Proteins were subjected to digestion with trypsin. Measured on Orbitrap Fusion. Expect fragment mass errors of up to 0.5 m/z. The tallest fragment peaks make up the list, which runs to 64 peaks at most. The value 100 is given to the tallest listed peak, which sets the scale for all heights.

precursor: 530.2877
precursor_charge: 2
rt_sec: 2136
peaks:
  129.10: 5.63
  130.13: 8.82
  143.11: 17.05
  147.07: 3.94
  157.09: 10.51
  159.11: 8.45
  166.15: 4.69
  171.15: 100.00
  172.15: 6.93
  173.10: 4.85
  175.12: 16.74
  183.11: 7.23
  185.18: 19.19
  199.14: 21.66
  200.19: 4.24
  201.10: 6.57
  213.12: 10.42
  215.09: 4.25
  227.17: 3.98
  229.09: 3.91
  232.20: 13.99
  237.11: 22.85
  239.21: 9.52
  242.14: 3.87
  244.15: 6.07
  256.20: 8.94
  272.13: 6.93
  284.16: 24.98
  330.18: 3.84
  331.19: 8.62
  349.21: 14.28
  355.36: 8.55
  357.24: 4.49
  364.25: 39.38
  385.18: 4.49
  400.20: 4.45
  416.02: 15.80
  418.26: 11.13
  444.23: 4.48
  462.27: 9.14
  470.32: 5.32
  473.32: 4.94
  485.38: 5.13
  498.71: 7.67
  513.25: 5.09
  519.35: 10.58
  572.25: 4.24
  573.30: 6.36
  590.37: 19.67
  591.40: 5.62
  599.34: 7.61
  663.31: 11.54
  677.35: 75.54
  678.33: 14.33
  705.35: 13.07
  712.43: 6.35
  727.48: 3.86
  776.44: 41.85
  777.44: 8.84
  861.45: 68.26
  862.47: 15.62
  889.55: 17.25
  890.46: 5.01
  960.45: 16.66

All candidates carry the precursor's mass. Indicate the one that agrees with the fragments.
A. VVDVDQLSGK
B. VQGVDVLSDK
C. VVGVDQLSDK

C, sequence VVGVDQLSDK.

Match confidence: 99%
Annotation:
  171.15 a(2)
  861.45 y(8)
  199.14 b(2)
  590.37 y(5)
  960.45 y(9)
  862.47 y(8) 13C
  349.21 y(3)
  705.35 y(6)
  462.27 y(4)
  256.20 b(3)
  130.13 y(1)-NH3
  331.19 y(3)-H2O
  355.36 b(4)
  573.30 y(5)-NH3
  244.15 y(2)-H2O
  129.10 y(1)-H2O
  591.40 y(5) 13C
  470.32 b(5)
  444.23 y(4)-H2O
  572.25 y(5)-H2O
  147.07 y(1)